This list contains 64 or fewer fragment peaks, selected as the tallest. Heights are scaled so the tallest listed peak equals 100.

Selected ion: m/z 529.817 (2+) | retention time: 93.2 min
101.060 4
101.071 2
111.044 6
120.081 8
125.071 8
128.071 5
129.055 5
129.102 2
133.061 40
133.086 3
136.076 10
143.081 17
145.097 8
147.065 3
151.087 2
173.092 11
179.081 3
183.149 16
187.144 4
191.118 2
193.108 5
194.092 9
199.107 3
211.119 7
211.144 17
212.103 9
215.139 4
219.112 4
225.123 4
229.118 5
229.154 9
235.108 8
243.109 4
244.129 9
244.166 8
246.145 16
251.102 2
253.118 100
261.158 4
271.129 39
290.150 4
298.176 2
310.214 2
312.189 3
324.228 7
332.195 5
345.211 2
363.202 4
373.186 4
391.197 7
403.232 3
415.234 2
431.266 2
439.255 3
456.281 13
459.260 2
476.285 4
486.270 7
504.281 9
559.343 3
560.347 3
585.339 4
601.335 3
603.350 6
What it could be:
1. TAAFLVPILN (99%)
Modified residues: none; Formula: C51H83N11O13; Explained intensity: 34%; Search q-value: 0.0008; Precursor neutral mass: 1057.619 Da; Cleavage: one end was not made by the enzyme; Order taken from the database: T1-A2, P7-I8
Peak labels: imm. F = 120.081 | y1 = 133.061 | a2 = 145.097 | b2 = 173.092 | y2-NH3 = 229.118 | b3 = 244.129 | y2 = 246.145 | internal-AAF = 290.150 | internal-LVP = 310.214 | internal-PIL = 324.228 | internal-AFL = 332.195 | a4 = 363.202 | b4-H2O = 373.186 | b4 = 391.197 | internal-AAFL = 403.232 | internal-AFLV = 431.266 | y4-NH3 = 439.255 | y4 = 456.281 | a5 = 476.285 | b5-H2O = 486.270 | b5 = 504.281 | b6-H2O = 585.339 | b6 = 603.350

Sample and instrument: Taxonomy: Drosophila melanogaster. Proteins were subjected to digestion with trypsin. Instrument: Q Exactive, HCD.